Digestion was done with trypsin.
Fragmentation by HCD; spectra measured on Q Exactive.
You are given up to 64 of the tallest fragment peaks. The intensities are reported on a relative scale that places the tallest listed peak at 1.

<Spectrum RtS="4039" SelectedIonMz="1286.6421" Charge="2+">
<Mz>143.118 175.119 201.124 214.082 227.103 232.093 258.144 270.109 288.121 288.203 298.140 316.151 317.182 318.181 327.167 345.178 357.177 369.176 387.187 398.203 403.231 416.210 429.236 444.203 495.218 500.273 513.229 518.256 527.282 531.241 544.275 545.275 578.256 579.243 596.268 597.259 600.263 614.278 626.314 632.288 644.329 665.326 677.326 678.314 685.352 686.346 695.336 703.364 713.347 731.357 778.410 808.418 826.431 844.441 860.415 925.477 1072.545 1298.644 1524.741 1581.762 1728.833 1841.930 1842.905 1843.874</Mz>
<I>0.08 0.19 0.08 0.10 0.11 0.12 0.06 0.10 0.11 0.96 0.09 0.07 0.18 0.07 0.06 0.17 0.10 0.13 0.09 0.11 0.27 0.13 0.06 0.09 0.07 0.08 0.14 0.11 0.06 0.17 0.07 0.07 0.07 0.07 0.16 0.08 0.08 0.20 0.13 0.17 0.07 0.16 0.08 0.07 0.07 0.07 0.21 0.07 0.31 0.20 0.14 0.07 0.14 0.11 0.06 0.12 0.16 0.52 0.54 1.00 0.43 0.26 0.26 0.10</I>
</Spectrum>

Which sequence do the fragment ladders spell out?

The uncharged mass of the precursor at m/z 1286.6421 (2+) is 2571.270 Da.

Here is the y series, read from the C-terminus and starting from water plus a proton (19.018):
y1 175.119: +156.101 = R
y2 288.203: +113.084 = L/I
y3 403.231: +115.028 = D
y4 518.256: +115.025 = D
y5 665.326: +147.070 = F
y6 778.410: +113.084 = L/I
y7 925.477: +147.067 = F
y8 1072.545: +147.068 = F
y10 1298.644: +226.099 = a gap that may be E + P (this step gives no order)
y12 1524.741: +226.097 = a gap that may be E + P (this step gives no order)
y13 1581.762: +57.021 = G
y14 1728.833: +147.071 = F
From the end of the y ladder to the whole peptide (MH+): 843.44 = a stretch of undetermined residues

Reading the b ions from the N-terminus, with a proton (1.007) as the start:
b 232.093: +231.086 = a gap that may be C + K, or C + Q (this step gives no order)
b 345.178: +113.085 = L/I
b 416.210: +71.032 = A
b 531.241: +115.031 = D
b 632.288: +101.047 = T
b 731.357: +99.069 = V
b 844.441: +113.084 = L/I

Combined: {231.086}LADTVLFG{226.097}{226.099}FFLFDDLR. These steps give only the mass of each gap. L is written for L/I.

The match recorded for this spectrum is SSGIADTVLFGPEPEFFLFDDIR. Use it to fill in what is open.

SSG weighs 231.086, for the gap of 231.086.
PE weighs 226.095, for the gap of 226.097.
PE weighs 226.095, for the gap of 226.099.
Its calculated mass is 2571.253 Da, and the precursor gives 2571.270.

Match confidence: 99%
Fragment assignments:
| m/z | ion |
|---|---|
| 1581.762 | y13 |
| 288.203 | y2 |
| 1524.741 | y12 |
| 1298.644 | y10 |
| 1728.833 | y14 |
| 713.347 | b8-H2O |
| 403.231 | y3 |
| 614.278 | b7-H2O |
| 731.357 | b8 |
| 175.119 | y1 |
| 317.182 | a4 |
| 531.241 | b6 |
| 345.178 | b4 |
| 632.288 | b7 |
| 665.326 | y5 |
| 1072.545 | y8 |
| 513.229 | b6-H2O |
| 826.431 | b9-H2O |
| 778.410 | y6 |
| 416.210 | b5 |
| 232.093 | b3 |
| 925.477 | y7 |
| 288.121 | int ADT |
| 518.256 | y4 |
| 844.441 | b9 |
| 227.103 | int PE |
| 398.203 | b5-H2O |
| 270.109 | int ADT-H2O |
| 214.082 | b3-H2O |
| 357.177 | int GIAD |
| 387.187 | int ADTV |
| 298.140 | int DTV-H2O |
| 201.124 | int TV |
| 600.263 | int PEPEF |
| 703.364 | a8 |
| 316.151 | int DTV |
| 318.181 | int LFG |
| 327.167 | b4-H2O |
| 258.144 | int SGI |
| 429.236 | int DTVL |